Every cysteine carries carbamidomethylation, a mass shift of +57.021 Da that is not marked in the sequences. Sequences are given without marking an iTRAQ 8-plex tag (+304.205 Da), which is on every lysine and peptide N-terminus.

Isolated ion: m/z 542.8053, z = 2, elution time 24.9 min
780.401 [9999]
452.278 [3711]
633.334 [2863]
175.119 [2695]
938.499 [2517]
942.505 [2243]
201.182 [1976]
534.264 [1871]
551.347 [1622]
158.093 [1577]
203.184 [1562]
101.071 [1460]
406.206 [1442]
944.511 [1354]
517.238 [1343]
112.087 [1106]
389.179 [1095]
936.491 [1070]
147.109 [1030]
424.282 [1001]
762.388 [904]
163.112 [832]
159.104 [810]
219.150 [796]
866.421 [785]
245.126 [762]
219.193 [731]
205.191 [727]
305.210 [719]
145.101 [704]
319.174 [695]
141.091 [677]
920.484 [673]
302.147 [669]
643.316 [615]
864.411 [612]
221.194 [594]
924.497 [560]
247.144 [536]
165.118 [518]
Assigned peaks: 175.119: y1; 319.174: y3; 406.206: y4; 534.264: y5; 633.334: y6; 452.278: b1; 551.347: b2; 158.093: y1-NH3; 245.126: y2-NH3; 302.147: y3-NH3; 389.179: y4-NH3; 517.238: y5-NH3; 101.071: imm. Q; 112.087: imm. R-NH3
Possible identities:
1. FVQSGSR, 90%
2. FVQSSGR, 5%
PTMs: only the fixed ones; Theoretical neutral mass: 1083.5980 Da; Intensity explained: 40%; Bonds covered: 5 of 6; Species: Capra hircus

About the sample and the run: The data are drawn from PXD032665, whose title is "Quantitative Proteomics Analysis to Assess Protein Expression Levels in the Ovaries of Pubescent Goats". Sample source (organism): Capra hircus. Recorded for this sample: strain: Anhui white goat; material: ovary; itraq mix: prepubertal and pubertal ovaries. The protease here was trypsin. For these measurements the instrument was Q Exactive HF.